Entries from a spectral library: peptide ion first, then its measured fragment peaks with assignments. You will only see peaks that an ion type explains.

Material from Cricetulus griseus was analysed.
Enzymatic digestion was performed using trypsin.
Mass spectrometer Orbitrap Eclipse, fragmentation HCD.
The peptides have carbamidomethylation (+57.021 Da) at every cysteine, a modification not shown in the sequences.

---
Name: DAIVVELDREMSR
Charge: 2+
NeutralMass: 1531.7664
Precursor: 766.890
mass: [175.119, 187.072, 201.123, 229.118, 262.150, 300.155, 393.191, 399.224, 453.725, 522.240, 617.311, 627.334, 678.331, 709.373, 757.885, 758.382, 889.415, 1018.459, 1117.524, 1140.578, 1216.599, 1358.664]
height: [25, 10, 32, 39, 9, 44, 20, 29, 13, 10, 12, 15, 31, 100, 31, 38, 12, 29, 25, 17, 30, 10]
assignment: ["y1", "b2", "internal VE-CO", "internal VE", "y2", "b3", "y3", "b4", "y7++", "y4", "y10++", "b6", "y5", "y12++", "prec-H2O++", "prec-NH3++", "y7-NH3", "y8-NH3", "y9-NH3", "b10", "y10-NH3", "b12"]
Confidence: secure

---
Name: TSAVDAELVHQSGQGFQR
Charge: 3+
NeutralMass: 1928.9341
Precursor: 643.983
mass: [159.075, 161.092, 171.076, 171.111, 175.119, 189.087, 201.086, 242.113, 258.143, 260.125, 286.138, 316.111, 432.234, 522.750, 572.284, 628.822, 629.324, 692.348, 693.338, 728.864, 729.369, 777.855, 779.377, 786.379, 786.880, 835.916, 871.433, 907.436, 914.942, 915.436, 1044.495, 1143.559]
height: [11, 50, 51, 12, 25, 37, 9, 78, 13, 24, 10, 15, 10, 37, 11, 10, 11, 22, 15, 34, 35, 11, 31, 91, 100, 53, 54, 37, 9, 19, 70, 21]
assignment: ["internal SA", "a2", "b2-H2O", "internal AV", "y1", "b2", "internal AE", "b3-H2O", "internal SAV", "b3", "internal AVD", "internal DAE", "y3-H2O", "y9++", "y10++", "y11++", "y11++ isotope", "y6", "y12++", "y13++", "y13++ isotope", "y14-NH3++", "y7", "y14++", "y14++ isotope", "y15++", "y16++", "y8", "y17++", "y17++ isotope", "y9", "y10"]
Confidence: secure

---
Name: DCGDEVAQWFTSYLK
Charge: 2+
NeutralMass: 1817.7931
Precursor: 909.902
mass: [159.092, 245.074, 248.070, 260.197, 276.064, 302.098, 333.085, 344.143, 401.169, 423.260, 448.112, 462.130, 510.291, 559.144, 577.152, 593.332, 611.340, 676.219, 740.403, 747.270, 758.406, 944.488, 1054.544, 1055.531, 1072.545, 1125.589, 1126.554, 1143.579, 1242.648, 1371.703, 1486.730, 1543.750]
height: [11, 5, 10, 9, 39, 8, 18, 4, 4, 7, 25, 9, 21, 10, 26, 5, 22, 18, 4, 5, 33, 39, 6, 15, 34, 4, 9, 100, 34, 16, 7, 28]
assignment: ["immonium W", "internal DE", "a2", "y2", "b2", "internal GDE", "b3", "internal DEV", "internal GDEV", "y3", "b4", "internal CGDE", "y4", "b5-H2O", "b5", "y5-H2O", "y5", "b6", "y6-H2O", "b7", "y6", "y7", "y8-H2O", "y8-NH3", "y8", "y9-H2O", "y9-NH3", "y9", "y10", "y11", "y12", "y13"]
Confidence: secure

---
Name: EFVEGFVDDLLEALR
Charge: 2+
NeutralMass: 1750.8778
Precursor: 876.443
mass: [175.118, 229.117, 249.124, 277.118, 286.140, 358.175, 376.185, 544.237, 714.449, 829.483, 944.500, 1043.576, 1190.635, 1247.665, 1376.709]
height: [19, 35, 57, 78, 24, 24, 39, 13, 21, 18, 78, 100, 34, 94, 69]
assignment: ["y1", "internal VE", "a2", "b2", "internal VEG", "b3-H2O", "b3", "b5-H2O", "y6", "y7", "y8", "y9", "y10", "y11", "y12"]
Confidence: secure

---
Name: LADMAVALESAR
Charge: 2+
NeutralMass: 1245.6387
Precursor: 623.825
mass: [157.133, 175.119, 185.128, 203.085, 247.075, 300.155, 318.112, 333.187, 389.147, 462.227, 502.231, 575.312, 646.350, 745.418, 816.456, 947.490, 1062.521, 1133.560]
height: [35, 23, 18, 10, 7, 50, 27, 14, 18, 15, 11, 30, 100, 82, 65, 28, 57, 17]
assignment: ["a2", "y1", "b2", "internal MA", "internal DM", "b3", "internal ADM", "y3", "internal ADMA", "y4", "b5", "y5", "y6", "y7", "y8", "y9", "y10", "y11"]
Confidence: secure